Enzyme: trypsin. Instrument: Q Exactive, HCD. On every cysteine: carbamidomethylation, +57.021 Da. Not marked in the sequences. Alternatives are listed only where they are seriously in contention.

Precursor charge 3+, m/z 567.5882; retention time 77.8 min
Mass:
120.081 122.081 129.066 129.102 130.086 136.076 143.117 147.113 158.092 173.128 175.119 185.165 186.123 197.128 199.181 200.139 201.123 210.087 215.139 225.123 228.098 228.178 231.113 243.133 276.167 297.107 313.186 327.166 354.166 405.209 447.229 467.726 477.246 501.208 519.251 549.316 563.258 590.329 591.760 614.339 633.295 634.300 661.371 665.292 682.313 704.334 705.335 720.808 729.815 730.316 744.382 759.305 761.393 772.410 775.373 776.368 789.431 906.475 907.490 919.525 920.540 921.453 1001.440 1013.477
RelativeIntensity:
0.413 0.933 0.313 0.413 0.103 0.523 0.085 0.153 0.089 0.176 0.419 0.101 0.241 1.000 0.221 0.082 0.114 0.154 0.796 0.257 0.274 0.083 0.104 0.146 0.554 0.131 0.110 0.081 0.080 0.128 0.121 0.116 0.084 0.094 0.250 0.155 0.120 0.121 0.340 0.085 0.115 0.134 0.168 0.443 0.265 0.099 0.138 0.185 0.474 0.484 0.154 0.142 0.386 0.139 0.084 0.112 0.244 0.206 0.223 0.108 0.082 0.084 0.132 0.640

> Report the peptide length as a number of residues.
14 amino acid residues.

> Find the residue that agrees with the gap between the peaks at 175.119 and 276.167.
The gap amounts to 101.048; the matching residue is threonine (T) at residue mass 101.048.

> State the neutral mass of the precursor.
Computed: 1699.743 Da. Method: (m/z − 1.00728) × 3.

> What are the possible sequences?
EIEFGRDGDYNETR
Conf.: near certain

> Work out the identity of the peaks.
m/z 120.081: imm. F
m/z 136.076: imm. Y
m/z 158.092: y1-NH3
m/z 175.119: y1
m/z 215.139: a2
m/z 225.123: b2-H2O
m/z 243.133: b2
m/z 276.167: y2
m/z 354.166: b3-H2O
m/z 405.209: y3
m/z 519.251: b4
m/z 563.258: y9 2+
m/z 591.760: b10 2+
m/z 665.292: y11 2+
m/z 682.313: y5
m/z 720.808: y12-H2O 2+
m/z 729.815: y12 2+
m/z 730.316: y12 2+ isotope
m/z 1001.440: b9-H2O

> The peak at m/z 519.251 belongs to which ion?
The ion b4 accounts for m/z 519.251: the first 4 residues (EIEF), charge 1+.

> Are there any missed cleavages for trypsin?
Number missed: 1, directly after R6.

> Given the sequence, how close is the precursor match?
Against the calculated m/z of 567.5885, the error is -0.6 ppm.

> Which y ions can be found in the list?
y1, y2, y3, y5, y9, y11 and y12.